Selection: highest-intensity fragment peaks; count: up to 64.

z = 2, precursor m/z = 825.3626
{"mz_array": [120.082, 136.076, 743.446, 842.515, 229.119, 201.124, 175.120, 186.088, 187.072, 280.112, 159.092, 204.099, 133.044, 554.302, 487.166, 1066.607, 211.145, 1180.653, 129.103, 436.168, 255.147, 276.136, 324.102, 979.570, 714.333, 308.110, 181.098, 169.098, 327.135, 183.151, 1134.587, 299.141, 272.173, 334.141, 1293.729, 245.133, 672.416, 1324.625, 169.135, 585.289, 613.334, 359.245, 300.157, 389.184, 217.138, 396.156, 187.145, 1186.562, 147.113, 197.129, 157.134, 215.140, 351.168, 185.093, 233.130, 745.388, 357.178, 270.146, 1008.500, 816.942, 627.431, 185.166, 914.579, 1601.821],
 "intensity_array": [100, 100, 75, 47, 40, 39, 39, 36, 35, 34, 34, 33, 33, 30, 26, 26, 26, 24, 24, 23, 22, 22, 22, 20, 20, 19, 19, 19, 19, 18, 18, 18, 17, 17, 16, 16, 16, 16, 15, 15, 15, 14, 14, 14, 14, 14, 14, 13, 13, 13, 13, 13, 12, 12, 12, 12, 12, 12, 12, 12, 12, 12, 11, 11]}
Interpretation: VEAEDLGVYYC[Carbamidomethyl]FQG (confidence 75%) / anything else (confidence 25%)
Observed mass: 1648.711 Da
Peak annotations: Imm-F 120.082, Imm-Y 136.076, b2 229.119, a2 201.124, y2-H2O 186.088, y2-NH3 187.072, y2 204.099, Imm-C(cam) 133.044, internal YYC[Carbamidomethyl] 487.166, internal C[Carbamidomethyl]FQ 436.168, b7 714.333, y3-NH3 334.141, b3 300.157, y3 351.168

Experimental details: organism=Mus musculus. The study identifies proteins that interact with PDCD5 in mouse testis. PDCD5 was immunoprecipitated from wild type mouse testis and the co-purified proteins were identified by LC-MS/MS. Experimental condition: material: testis; genotype: wild type; extract: PDCD5 immunoprecipitate. Digested with trypsin. Instrument of acquisition: Q Exactive Plus. Note that fragments of known charge are reported as if singly charged.